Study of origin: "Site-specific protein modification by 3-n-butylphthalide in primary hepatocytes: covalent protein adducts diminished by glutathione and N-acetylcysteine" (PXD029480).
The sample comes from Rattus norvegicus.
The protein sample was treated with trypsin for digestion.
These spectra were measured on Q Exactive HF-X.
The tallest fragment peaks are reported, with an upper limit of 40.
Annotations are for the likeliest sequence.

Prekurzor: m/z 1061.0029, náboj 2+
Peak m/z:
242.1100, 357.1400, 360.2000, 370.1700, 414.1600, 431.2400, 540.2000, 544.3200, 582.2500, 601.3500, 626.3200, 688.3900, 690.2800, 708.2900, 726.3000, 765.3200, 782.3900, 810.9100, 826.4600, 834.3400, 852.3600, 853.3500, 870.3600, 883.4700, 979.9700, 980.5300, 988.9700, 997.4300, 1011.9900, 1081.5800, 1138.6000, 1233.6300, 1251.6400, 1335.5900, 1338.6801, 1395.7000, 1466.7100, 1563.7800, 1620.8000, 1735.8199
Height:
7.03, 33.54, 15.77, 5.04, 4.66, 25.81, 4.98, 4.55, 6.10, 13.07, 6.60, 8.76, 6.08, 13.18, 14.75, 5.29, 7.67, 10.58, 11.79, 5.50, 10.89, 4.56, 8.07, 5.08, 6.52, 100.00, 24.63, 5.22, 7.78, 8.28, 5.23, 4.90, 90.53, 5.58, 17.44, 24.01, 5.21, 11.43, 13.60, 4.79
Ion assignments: no assignments
Candidate peptides: none found